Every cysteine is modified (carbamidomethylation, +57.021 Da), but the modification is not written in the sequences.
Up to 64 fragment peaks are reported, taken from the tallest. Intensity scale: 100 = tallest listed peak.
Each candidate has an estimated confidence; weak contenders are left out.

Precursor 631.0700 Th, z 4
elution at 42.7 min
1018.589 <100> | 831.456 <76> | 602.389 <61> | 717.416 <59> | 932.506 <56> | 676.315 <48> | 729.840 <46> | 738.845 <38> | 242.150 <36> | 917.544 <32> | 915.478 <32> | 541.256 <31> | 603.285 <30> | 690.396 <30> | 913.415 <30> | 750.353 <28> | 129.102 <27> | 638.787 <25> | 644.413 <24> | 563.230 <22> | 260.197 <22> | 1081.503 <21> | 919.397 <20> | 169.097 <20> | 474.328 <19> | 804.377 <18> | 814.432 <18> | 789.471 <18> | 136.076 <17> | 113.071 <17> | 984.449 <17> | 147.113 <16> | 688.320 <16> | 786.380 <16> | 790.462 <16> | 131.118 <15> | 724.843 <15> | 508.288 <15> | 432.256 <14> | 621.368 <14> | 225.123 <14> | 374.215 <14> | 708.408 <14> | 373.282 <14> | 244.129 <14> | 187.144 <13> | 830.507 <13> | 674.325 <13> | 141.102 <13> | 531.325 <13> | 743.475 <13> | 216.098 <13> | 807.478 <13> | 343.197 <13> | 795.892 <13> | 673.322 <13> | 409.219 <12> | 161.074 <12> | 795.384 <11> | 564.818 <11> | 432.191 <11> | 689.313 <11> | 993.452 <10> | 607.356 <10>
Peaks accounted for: 831.456 (y8) | 602.389 (y6) | 717.416 (y7) | 932.506 (y9) | 676.315 (b6) | 729.840 (b14-H2O 2+) | 738.845 (b14 2+) | 242.150 (internal-IQ) | 915.478 (y9-NH3) | 129.102 (y1-H2O) | 638.787 (b12 2+) | 563.230 (b5) | 260.197 (y2) | 919.397 (b8) | 474.328 (y4) | 804.377 (b7) | 814.432 (y8-NH3) | 147.113 (y1) | 688.320 (b13 2+) | 786.380 (b15-H2O 2+) | 373.282 (y3) | 244.129 (internal-DK) | 187.144 (y3 2+) | 216.098 (internal-TN) | 343.197 (internal-GATI) | 795.892 (b15 2+ iso1) | 161.074 (a2) | 795.384 (b15 2+) | 564.818 (y11-H2O 2+) | 432.191 (b4)
Candidate: GMDKMIQDGKGDVTITNDGATILK [0.99]
Molecular formula: C105H181N29O38S2
Explained intensity: 54%
Bonds covered: 16 of 23
Source protein: T-complex protein 1 subunit delta (CCT4, P50991)
Measured neutral mass: 2520.251 Da

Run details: Organism(s): Homo sapiens. Proteolysis: trypsin. The fragmentation method was HCD.